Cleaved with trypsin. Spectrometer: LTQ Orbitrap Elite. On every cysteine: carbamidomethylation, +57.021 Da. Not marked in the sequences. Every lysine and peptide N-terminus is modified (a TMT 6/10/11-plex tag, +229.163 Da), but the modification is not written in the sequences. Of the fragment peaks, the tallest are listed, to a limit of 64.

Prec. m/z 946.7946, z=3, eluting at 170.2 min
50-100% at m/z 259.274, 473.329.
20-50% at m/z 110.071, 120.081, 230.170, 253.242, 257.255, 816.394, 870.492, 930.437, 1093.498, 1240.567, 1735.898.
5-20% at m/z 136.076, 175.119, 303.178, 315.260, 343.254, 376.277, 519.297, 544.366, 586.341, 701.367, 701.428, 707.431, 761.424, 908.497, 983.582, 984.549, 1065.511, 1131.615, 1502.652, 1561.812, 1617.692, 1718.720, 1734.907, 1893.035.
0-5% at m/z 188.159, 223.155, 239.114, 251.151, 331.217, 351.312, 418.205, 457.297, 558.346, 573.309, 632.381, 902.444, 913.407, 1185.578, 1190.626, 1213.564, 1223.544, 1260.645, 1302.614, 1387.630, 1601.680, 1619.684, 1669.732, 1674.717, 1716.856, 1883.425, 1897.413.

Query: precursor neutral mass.
It comes to 2837.362 Da, via (m/z − 1.00728) × 3.

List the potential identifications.
INEDDNYFFDDTHLYYAPK
Probability correct: 99%

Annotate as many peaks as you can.
y2 = 473.329 | whole tag = 230.170 | b6 = 930.437 | imm H = 110.071 | b7 = 1093.498 | y5 = 870.492 | b8 = 1240.567 | b5 = 816.394 | imm F = 120.081 | b11 = 1617.692 | y3 = 544.366 | y4 = 707.431 | imm Y = 136.076 | y1 = 376.277 | y6 = 983.582 | b1 = 343.254 | a7 = 1065.511 | b4 = 701.367 | b10 = 1502.652 | a1 = 315.260 | b3 = 586.341 | TH internal = 239.114 | HL-CO internal = 223.155 | HL internal = 251.151 | b8-NH3 = 1223.544 | a6 = 902.444 | b9 = 1387.630 | a3 = 558.346 | b6-NH3 = 913.407 | b2 = 457.297

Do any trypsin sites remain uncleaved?
There are none.

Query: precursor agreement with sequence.
Compared with the calculated m/z (946.7936), the error amounts to +1.0 ppm.

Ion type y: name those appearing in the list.
y1, y2, y3, y4, y5 and y6.

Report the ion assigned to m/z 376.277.
That's y1 at m/z 376.277, in other words the last residue (K), charge 1+.